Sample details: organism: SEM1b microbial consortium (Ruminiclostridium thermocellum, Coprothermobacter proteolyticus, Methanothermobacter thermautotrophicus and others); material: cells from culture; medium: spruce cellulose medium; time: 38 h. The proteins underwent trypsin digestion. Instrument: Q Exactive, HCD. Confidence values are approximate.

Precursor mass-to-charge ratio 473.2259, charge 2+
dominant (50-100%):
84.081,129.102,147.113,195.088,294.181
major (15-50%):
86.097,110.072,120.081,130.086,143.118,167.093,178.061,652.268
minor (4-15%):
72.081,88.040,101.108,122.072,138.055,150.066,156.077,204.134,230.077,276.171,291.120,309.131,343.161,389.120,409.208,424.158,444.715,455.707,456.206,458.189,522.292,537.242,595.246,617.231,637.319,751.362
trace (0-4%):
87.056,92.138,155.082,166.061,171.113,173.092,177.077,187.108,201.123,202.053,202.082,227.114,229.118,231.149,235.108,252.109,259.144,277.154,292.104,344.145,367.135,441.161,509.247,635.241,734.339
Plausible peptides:
- GHNDLDFK (very high)
Modified residues: none | Monoisotopic mass: 944.4352 Da | Cleavages seen: 7 of 7 | Observed mass: 944.437 Da
Explained peaks: 84.081 is imm(K-NH3), 86.097 is imm(L/I), 87.056 is imm(N), 88.040 is imm(D), 101.108 is imm(K), 110.072 is imm(H), 120.081 is imm(F), 129.102 is y1-H2O, 130.086 is y1-NH3, 147.113 is y1, 167.093 is a2, 177.077 is b2-H2O, 195.088 is b2, 201.123 is internal DL-CO, 202.082 is internal ND-CO, 229.118 is internal DL, 230.077 is internal ND, 252.109 is internal HN, 276.171 is y2-H2O, 277.154 is y2-NH3, 291.120 is b3-H2O, 292.104 is b3-NH3, 294.181 is y2, 309.131 is b3, 343.161 is internal NDL, 344.145 is internal DLD, 367.135 is internal HND, 409.208 is y3, 424.158 is b4, 444.715 is y7(2+), 458.189 is internal NDLD, 509.247 is a5, 522.292 is y4, 537.242 is b5, 635.241 is b6-NH3, 637.319 is y5, 652.268 is b6, 734.339 is y6-NH3, 751.362 is y6